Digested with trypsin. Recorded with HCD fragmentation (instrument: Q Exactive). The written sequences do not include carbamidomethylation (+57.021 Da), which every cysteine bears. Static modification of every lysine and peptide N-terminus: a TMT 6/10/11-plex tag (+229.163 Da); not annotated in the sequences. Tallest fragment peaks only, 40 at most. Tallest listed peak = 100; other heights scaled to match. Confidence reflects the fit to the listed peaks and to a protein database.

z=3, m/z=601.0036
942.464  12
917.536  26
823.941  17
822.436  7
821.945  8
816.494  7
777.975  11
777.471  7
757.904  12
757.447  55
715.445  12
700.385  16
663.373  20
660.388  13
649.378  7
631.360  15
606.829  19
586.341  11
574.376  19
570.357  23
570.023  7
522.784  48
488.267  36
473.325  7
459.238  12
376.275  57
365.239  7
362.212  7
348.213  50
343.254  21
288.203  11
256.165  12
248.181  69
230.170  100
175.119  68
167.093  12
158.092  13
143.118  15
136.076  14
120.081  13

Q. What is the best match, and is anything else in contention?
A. SGNITARDPAIMGLR
Est. probability: 99%

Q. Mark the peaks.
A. y1 at 175.119, y2 at 288.203, y6 at 660.388, y7 at 757.447, b3 at 488.267, b8^2 at 522.784, b10^2 at 606.829, b11^2 at 663.373, y1-NH3 at 158.092, y4-NH3 at 459.238, intact tag at 230.170